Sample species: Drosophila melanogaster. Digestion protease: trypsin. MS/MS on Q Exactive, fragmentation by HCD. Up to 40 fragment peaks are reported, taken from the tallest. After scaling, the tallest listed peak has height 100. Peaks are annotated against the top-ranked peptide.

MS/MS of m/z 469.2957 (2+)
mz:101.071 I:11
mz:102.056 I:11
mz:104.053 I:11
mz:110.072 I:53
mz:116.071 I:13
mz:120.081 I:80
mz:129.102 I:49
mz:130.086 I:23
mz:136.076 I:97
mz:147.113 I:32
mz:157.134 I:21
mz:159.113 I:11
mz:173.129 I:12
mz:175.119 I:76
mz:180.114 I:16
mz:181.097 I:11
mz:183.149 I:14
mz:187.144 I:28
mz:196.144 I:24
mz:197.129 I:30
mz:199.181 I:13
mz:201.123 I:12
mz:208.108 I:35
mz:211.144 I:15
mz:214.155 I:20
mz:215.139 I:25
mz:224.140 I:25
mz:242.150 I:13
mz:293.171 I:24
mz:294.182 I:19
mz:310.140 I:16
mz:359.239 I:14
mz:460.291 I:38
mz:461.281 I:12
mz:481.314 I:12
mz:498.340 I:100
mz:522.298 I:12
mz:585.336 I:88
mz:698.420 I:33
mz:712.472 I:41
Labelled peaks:
y1+ +R: 175.119
y4+ +PLI: 498.340
y6+ +TL: 712.472
y4-NH3+: 481.314
b2-H2O+: 208.108
b3-NH3+: 310.140
a1+: 101.071
p-H2O++: 460.291
Potential peptides:
* QPTLPLIR (confidence 0.90)
Precursor mass error: +1.3 ppm
Matched intensity: 28%
Bonds covered: 3 of 7
Source protein: Double-strand break repair protein (mre11, Q9XYZ4)
Residues: 370-377
Order not shown by the fragments: Q1-P2, T3-L4, P5-I7